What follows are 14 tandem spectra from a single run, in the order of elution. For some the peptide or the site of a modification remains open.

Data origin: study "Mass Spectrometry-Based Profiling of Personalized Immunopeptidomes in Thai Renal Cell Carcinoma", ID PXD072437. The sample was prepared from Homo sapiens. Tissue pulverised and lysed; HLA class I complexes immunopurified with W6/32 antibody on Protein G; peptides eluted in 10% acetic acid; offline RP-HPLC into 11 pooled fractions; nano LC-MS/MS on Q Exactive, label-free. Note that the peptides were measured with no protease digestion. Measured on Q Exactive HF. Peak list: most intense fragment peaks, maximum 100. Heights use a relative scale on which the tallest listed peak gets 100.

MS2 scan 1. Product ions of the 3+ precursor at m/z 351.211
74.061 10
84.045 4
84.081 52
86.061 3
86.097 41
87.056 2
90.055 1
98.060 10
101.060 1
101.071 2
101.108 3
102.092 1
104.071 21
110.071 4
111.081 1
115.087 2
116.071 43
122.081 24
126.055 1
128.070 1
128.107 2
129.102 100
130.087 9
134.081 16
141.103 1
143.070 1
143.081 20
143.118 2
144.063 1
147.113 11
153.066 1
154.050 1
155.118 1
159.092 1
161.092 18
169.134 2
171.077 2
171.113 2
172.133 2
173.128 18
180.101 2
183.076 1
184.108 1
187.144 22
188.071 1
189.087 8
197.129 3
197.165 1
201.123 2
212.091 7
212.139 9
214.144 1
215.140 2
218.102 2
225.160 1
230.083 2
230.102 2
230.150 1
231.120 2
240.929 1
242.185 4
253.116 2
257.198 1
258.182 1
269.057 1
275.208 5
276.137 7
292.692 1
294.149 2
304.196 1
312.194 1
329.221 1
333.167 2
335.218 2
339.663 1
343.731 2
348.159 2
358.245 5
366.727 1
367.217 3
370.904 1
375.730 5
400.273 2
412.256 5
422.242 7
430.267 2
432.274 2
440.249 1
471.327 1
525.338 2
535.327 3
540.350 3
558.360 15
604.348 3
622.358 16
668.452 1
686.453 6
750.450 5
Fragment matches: 74.061: y1^2; 84.081: imm. K-17; 86.097: imm. L/I; 101.108: imm. K; 129.102: y1-18; 130.087: y1-17; 147.113: y1; 161.092: a2; 171.077: b2-18; 189.087: b2; 257.198: y2-18; 258.182: y2-17; 275.208: y2; 329.221: internal-SLK; 343.731: y6-64^2; 348.159: internal-SIM(ox); 358.245: y3-64; 366.727: y6-18^2; 367.217: y6-17^2; 375.730: y6^2; 400.273: y7-64^2; 412.256: b4-18; 422.242: y3; 430.267: b4; 432.274: y7^2; 471.327: y4-64; 535.327: y4; 558.360: y5-64; 604.348: y5-18; 622.358: y5; 686.453: y6-64; 750.450: y6
Proposed peptide: TSLKSIM(ox)KK
Certainty: tentative, 50%
Lower-ranked matches: STLKSIM(ox)KK - tentative, 45%

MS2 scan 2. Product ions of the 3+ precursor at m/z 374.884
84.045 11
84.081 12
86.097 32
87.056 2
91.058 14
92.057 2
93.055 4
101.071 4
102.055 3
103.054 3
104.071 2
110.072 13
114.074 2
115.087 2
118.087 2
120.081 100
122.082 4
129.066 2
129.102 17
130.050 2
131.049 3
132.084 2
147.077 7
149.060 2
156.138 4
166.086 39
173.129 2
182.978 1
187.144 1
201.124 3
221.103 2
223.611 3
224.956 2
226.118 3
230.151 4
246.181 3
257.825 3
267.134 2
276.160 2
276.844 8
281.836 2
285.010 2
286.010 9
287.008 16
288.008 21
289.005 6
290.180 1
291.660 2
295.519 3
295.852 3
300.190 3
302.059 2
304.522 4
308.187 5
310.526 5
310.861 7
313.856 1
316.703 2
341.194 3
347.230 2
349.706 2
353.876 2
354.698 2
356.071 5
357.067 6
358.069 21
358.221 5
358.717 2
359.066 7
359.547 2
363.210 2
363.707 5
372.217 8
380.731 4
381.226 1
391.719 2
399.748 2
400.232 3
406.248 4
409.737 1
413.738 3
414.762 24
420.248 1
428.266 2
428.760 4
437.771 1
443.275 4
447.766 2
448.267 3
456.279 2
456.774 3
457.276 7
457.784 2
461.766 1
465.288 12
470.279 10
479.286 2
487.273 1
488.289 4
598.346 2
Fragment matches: 84.045: imm. Q-17; 84.081: imm. K-17; 86.097: imm. L/I; 101.071: imm. Q; 120.081: imm. F; 147.077: a2; 166.086: y1; 267.134: y2; 308.187: b5^2; 363.210: b6-18^2; 363.707: b6-17^2; 372.217: b6^2; 420.248: b7-17^2; 428.760: b7^2; 470.279: b8-18^2; 479.286: b8^2; 487.273: b4; 598.346: b5-17
Proposed peptide: SSRRKQLTF
Certainty: fair, 80%
Lower-ranked matches: something unlisted - speculative, 20%

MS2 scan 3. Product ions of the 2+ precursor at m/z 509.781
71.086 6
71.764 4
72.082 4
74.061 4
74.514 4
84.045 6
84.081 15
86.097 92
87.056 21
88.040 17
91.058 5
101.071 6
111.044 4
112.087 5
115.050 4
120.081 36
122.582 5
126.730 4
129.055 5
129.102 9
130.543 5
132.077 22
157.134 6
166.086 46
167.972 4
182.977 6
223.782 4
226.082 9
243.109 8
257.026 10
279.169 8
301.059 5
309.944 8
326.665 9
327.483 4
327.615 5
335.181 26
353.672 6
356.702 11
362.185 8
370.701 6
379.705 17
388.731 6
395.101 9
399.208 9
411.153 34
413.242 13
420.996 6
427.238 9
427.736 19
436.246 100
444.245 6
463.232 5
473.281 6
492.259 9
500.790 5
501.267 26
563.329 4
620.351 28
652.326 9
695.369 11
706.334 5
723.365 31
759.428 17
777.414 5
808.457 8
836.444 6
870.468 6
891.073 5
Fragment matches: 84.045: imm. Q-17; 86.097: imm. L/I; 87.056: a1; 101.071: imm. Q; 112.087: imm. R-17; 115.050: internal-GG; 120.081: imm. F; 166.086: y1; 226.082: b2-17; 243.109: b2; 279.169: y2; 326.665: b6-17^2; 335.181: b6^2; 362.185: b7-17^2; 370.701: b7^2; 388.731: y7^2; 399.208: b3; 427.238: b8^2; 444.245: y8-17^2; 501.267: precursor-17^2; 563.329: y5; 620.351: y6; 652.326: b6-17; 723.365: b7-17; 759.428: y7-17; 836.444: b8-17
Proposed peptide: NQRGGRALF
Certainty: good, 95%

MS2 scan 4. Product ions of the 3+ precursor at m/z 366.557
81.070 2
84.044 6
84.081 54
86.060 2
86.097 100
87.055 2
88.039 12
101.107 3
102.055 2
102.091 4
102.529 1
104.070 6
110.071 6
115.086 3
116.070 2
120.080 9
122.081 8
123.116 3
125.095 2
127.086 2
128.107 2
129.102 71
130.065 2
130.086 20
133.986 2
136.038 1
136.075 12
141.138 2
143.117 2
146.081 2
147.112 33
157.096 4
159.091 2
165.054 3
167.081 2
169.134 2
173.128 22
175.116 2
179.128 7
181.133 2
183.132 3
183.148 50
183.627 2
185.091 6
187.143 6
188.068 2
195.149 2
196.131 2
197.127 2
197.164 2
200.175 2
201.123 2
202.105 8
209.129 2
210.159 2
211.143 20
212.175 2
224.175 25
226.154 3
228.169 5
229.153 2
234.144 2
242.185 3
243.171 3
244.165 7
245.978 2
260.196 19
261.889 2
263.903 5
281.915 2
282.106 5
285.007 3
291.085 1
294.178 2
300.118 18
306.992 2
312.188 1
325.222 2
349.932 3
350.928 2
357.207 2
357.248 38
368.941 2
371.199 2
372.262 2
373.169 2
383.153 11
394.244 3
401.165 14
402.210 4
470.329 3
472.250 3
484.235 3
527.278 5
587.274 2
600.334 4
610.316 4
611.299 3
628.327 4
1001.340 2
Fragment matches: 84.081: imm. K-17; 86.097: imm. L/I; 88.039: imm. D; 101.107: a1; 129.102: y1-18; 130.086: y1-17; 147.112: y1; 179.128: y3^2; 200.175: a2; 210.159: b2-18; 211.143: b2-17; 228.169: b2; 242.185: y2-18; 243.171: y2-17; 260.196: y2; 282.106: internal-PSD-18; 294.178: internal-TLP-18; 300.118: internal-PSD; 312.188: internal-TLP; 325.222: b3; 357.248: y3; 394.244: b4-18; 401.165: internal-PSDT; 470.329: y4; 527.278: b5; 600.334: a6; 610.316: b6-18; 611.299: b6-17; 628.327: b6
Proposed peptide: KVPSDTLPLK
Certainty: firm, 99%

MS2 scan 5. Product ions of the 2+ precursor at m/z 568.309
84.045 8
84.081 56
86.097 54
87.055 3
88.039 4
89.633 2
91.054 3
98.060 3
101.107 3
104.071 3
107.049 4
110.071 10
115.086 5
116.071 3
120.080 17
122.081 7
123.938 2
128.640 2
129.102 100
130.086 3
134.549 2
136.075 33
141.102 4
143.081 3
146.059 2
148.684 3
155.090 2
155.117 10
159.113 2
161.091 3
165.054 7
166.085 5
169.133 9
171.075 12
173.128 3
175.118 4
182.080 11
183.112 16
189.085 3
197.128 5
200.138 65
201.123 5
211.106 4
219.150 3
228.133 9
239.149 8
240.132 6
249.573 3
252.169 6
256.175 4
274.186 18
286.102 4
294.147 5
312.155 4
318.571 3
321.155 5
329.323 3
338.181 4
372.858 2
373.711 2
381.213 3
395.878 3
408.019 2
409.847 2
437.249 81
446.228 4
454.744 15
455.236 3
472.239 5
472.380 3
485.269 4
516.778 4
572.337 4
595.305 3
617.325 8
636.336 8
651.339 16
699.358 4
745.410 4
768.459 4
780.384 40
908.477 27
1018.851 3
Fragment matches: 84.045: imm. E-18; 84.081: imm. K-17; 86.097: imm. L/I; 87.055: a1; 88.039: imm. D; 101.107: imm. K; 136.075: imm. Y; 182.080: y1; 200.138: a2; 211.106: b2-17; 228.133: b2; 256.175: internal-VR; 321.155: y2-17; 338.181: y2; 437.249: y3; 446.228: y7-17^2; 454.744: y7^2; 472.239: internal-KEVD; 485.269: b4; 651.339: y5; 699.358: b6; 780.384: y6; 908.477: y7
Proposed peptide: NLKEVDVRY
Certainty: good, 95%

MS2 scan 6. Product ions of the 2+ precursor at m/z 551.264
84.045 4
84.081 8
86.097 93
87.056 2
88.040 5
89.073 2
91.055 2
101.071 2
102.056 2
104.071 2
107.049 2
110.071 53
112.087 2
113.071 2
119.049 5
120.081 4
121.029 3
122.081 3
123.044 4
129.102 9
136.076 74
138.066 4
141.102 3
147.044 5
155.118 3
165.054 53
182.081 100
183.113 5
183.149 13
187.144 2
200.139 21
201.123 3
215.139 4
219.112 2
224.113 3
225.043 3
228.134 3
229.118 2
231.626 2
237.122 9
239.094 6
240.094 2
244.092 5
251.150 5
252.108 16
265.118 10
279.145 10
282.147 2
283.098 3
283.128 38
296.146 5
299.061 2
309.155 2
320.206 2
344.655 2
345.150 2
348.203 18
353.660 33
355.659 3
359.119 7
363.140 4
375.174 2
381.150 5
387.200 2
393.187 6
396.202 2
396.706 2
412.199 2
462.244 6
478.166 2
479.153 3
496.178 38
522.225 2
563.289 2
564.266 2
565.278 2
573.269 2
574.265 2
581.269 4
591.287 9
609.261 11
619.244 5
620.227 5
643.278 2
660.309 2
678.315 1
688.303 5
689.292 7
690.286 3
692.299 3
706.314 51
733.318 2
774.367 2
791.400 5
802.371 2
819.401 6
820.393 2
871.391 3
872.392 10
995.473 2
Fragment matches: 84.045: imm. E-18; 86.097: imm. L/I; 87.056: imm. N; 88.040: imm. D; 102.056: imm. E; 110.071: imm. H; 136.076: imm. Y; 182.081: y1; 183.149: a2; 187.144: internal-IT-28; 201.123: internal-DI-28; 215.139: internal-IT; 224.113: internal-HN-28; 229.118: internal-DI; 231.626: b4^2; 244.092: internal-NE; 251.150: internal-IH; 252.108: internal-HN; 265.118: y2-18; 283.128: y2; 296.146: b5^2; 320.206: a3; 344.655: b6-18^2; 345.150: b6-17^2; 348.203: b3; 353.660: b6^2; 359.119: internal-NED; 363.140: internal-HNE-18; 381.150: internal-HNE; 462.244: b4; 496.178: internal-HNED; 563.289: a5; 574.265: b5-17; 591.287: b5; 678.315: a6; 688.303: b6-18; 689.292: b6-17; 706.314: b6; 791.400: a7; 802.371: b7-17; 819.401: b7
Proposed peptide: PIHNEDITY
Certainty: firm, 99%

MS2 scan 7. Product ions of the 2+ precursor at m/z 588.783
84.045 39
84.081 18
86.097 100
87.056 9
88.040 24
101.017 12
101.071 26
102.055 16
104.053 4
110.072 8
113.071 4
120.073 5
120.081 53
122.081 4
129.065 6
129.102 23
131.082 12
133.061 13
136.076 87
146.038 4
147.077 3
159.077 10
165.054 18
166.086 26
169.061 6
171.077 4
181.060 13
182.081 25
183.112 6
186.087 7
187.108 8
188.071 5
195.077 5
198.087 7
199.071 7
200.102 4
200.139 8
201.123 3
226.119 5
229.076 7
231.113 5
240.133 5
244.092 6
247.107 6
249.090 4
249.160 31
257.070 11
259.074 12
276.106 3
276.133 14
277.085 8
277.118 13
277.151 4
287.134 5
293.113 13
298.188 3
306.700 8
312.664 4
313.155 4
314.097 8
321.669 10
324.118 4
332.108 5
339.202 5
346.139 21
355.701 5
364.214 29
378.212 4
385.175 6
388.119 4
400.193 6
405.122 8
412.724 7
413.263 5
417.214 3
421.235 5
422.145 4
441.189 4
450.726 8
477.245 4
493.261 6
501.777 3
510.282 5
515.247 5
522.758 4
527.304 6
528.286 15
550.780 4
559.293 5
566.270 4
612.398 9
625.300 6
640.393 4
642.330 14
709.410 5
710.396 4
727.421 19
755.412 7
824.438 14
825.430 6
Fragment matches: 84.045: imm. Q-17; 86.097: imm. L/I; 88.040: imm. D; 101.071: imm. Q; 120.081: imm. F; 131.082: a2; 136.076: imm. Y; 159.077: b2; 166.086: y1; 287.134: b3; 313.155: y2; 400.193: y3; 515.247: b5
Proposed peptide: SAQDLVYSFF
Certainty: tentative, 50%
Lower-ranked matches: something unlisted - tentative, 50%

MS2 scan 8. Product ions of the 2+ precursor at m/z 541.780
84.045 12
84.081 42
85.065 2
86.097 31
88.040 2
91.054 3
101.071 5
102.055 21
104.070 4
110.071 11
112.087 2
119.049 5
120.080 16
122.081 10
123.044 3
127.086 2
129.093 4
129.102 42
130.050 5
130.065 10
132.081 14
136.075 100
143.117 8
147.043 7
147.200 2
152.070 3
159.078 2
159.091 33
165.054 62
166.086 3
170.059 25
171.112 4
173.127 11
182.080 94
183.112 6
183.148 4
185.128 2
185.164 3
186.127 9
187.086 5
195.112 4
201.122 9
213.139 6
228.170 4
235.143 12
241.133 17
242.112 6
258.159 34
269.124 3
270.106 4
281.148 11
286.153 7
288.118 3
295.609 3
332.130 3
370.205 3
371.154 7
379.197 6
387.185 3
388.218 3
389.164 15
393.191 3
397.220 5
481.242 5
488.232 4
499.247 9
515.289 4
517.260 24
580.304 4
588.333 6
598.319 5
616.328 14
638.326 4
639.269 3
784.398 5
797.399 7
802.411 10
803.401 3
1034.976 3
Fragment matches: 84.045: imm. E-18; 84.081: imm. K-17; 102.055: imm. E; 136.075: imm. Y; 159.091: imm. W; 182.080: y1; 258.159: a2; 270.106: internal-GTE-18; 281.148: y2; 286.153: b2; 288.118: internal-GTE; 387.185: internal-GTEV; 388.218: internal-KTGT; 389.164: internal-TGTE; 393.191: b7-17^2; 397.220: b3-17; 515.289: b4; 784.398: b7-18; 797.399: y7; 802.411: b7
Proposed peptide: WVKTGTEVY
Certainty: good, 95%

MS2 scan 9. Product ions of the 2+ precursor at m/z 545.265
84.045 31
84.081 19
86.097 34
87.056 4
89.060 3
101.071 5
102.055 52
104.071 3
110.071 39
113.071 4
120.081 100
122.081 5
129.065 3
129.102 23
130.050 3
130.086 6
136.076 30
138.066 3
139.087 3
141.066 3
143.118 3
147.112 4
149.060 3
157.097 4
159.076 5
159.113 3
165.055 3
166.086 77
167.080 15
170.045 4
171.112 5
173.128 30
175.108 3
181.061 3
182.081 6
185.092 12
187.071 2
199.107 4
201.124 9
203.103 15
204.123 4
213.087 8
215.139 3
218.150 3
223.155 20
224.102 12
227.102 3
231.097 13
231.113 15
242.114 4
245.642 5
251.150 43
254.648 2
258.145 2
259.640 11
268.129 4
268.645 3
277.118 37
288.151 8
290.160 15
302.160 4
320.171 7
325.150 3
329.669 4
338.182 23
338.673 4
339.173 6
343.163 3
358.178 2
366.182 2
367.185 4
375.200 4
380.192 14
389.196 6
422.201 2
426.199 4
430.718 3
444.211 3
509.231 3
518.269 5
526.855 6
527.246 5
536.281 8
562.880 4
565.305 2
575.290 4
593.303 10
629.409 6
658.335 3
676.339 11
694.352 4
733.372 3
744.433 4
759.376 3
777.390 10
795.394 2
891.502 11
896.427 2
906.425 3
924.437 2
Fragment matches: 84.045: imm. E-18; 86.097: imm. L/I; 102.055: imm. E; 110.071: imm. H; 120.081: imm. F; 141.066: internal-TG-18; 157.097: internal-SP-28; 159.076: internal-TG; 166.086: y1; 167.080: internal-SP-18; 171.112: internal-PT-28; 173.128: internal-LS-28; 175.108: internal-TT-28; 185.092: internal-SP; 199.107: internal-PT; 201.124: internal-LS; 203.103: internal-TT; 213.087: internal-TE-18; 223.155: a2; 231.097: internal-TE; 251.150: b2; 259.640: b5-18^2; 268.645: b5^2; 277.118: y2-18; 288.151: b6-18^2; 320.171: b3-18; 338.182: b3; 338.673: b7-18^2; 343.163: internal-SPTG; 389.196: b8-18^2; 518.269: b5-18; 536.281: b5; 565.305: a6; 575.290: b6-18; 593.303: b6; 676.339: b7-18; 694.352: b7; 777.390: b8-18; 795.394: b8; 906.425: b9-18; 924.437: b9
Proposed peptide: HLSPTGTTEF
Certainty: firm, 99%

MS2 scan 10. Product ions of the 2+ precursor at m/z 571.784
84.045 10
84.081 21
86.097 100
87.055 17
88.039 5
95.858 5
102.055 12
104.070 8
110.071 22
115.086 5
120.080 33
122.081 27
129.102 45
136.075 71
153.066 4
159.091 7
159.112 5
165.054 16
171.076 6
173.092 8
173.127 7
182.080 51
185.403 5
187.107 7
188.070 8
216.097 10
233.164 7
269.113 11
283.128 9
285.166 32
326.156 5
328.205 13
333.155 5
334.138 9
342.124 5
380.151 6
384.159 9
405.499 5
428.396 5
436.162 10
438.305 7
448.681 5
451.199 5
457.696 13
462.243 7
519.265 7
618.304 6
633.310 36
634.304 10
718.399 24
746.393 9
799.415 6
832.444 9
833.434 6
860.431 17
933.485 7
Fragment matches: 86.097: imm. L/I; 87.055: imm. N; 120.080: imm. F; 136.075: imm. Y; 182.080: y1; 216.097: internal-NT; 283.128: y2; 462.243: b4; 519.265: b5; 633.310: b6; 718.399: a7; 746.393: b7; 832.444: a8; 860.431: b8
Proposed peptide: RSFAGNLNTY
Certainty: good, 95%

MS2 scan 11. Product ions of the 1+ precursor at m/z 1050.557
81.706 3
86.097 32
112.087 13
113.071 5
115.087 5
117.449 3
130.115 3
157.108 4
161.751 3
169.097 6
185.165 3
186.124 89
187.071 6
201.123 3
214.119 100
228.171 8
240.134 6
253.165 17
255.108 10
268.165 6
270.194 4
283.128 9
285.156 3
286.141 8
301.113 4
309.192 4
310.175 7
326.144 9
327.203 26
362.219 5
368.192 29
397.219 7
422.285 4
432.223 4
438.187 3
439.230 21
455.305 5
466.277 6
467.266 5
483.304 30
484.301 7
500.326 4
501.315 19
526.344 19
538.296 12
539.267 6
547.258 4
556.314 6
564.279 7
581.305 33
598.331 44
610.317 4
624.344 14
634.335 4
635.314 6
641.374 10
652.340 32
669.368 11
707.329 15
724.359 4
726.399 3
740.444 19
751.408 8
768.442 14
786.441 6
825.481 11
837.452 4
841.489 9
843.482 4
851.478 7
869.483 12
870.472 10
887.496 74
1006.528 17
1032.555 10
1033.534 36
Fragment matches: 86.097: imm. L/I; 112.087: imm. R-17; 186.124: a2; 187.071: internal-DA; 201.123: internal-VT; 214.119: b2; 270.194: internal-IR; 283.128: y2; 286.141: internal-DAV; 327.203: b3; 455.305: a4; 466.277: b4-17; 483.304: b4; 581.305: b5-17; 598.331: b5; 641.374: a6; 652.340: b6-17; 669.368: b6; 724.359: y6; 740.444: a7; 751.408: b7-17; 768.442: b7; 837.452: y7; 841.489: a8; 851.478: b8-18; 869.483: b8; 1032.555: precursor-18; 1033.534: precursor-17
Proposed peptide: NVIRDAVTY
Certainty: firm, 99%

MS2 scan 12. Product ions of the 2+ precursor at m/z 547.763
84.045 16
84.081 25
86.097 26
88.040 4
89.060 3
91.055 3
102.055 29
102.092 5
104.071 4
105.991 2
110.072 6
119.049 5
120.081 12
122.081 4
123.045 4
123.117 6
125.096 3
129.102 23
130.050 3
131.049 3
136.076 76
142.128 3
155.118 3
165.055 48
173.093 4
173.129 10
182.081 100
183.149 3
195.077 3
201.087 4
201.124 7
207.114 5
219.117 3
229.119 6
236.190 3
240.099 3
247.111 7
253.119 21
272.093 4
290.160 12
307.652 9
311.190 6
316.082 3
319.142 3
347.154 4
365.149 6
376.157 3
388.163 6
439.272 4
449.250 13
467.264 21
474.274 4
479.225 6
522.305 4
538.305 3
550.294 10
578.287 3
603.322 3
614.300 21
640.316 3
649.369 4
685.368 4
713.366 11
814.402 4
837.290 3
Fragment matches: 84.045: a1; 84.081: imm. K-17; 102.055: imm. E; 136.076: imm. Y; 173.093: internal-EA-28; 182.081: y1; 201.087: internal-EA; 201.124: internal-VE-28; 219.117: internal-VM(ox)-28; 229.119: internal-VE; 240.099: b2; 247.111: internal-VM(ox); 253.119: y2; 307.652: b5^2; 376.157: internal-M(ox)VE; 449.250: b4-18; 467.264: b4; 474.274: internal-KVM(ox)V; 614.300: b5; 649.369: b6-64; 685.368: a6; 713.366: b6
Proposed peptide: (pyro)-QQKVM(ox)VEAY
Certainty: good, 90%

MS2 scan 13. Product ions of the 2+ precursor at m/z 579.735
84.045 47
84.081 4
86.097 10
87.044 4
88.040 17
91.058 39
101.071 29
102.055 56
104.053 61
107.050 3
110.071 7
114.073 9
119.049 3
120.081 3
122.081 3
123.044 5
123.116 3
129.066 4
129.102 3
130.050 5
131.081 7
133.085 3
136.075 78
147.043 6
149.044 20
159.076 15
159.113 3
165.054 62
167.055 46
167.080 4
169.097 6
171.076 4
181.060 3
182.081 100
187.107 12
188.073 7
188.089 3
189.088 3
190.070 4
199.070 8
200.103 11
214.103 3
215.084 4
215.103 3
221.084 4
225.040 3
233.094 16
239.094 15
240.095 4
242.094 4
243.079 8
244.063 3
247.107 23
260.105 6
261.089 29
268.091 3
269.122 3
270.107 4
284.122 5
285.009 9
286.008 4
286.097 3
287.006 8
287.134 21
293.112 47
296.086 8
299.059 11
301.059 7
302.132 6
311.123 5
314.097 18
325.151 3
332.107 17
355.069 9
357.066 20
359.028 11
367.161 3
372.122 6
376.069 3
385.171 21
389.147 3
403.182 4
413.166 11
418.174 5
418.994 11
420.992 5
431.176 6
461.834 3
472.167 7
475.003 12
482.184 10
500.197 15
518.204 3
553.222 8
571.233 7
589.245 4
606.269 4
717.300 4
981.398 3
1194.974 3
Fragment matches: 84.045: imm. E-18; 88.040: imm. D; 101.071: imm. Q; 102.055: a1; 104.053: imm. M; 136.075: imm. Y; 182.081: y1; 189.088: a2; 199.070: b2-18; 269.122: internal-SAQ-18; 284.122: internal-SDV-18; 287.134: internal-SAQ; 293.112: y2-18; 302.132: internal-SDV; 311.123: y2; 314.097: b3-18; 332.107: b3; 389.147: internal-QME; 403.182: a4; 413.166: b4-18; 418.174: internal-SAQM; 431.176: b4; 500.197: b5-18; 518.204: b5; 571.233: b6-18; 589.245: b6; 717.300: b7
Proposed peptide: ESDVSAQMEY
Certainty: firm, 99%

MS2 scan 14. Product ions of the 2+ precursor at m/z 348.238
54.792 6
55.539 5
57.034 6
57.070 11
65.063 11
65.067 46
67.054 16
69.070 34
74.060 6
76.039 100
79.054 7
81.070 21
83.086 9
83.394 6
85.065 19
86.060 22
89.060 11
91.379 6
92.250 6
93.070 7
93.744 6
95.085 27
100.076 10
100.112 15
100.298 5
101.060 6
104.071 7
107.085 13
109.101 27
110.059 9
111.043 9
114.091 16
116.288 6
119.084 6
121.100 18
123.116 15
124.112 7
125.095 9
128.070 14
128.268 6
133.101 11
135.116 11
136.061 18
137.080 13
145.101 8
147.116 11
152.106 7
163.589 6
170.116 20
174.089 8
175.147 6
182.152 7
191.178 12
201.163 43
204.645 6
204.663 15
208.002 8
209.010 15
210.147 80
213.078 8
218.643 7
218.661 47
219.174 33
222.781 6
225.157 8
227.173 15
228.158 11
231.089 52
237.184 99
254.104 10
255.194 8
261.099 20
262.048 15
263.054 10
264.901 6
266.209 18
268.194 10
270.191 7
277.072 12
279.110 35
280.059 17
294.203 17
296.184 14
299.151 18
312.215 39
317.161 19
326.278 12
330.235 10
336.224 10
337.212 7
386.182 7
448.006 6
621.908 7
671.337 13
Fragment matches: -
Proposed peptide: not identified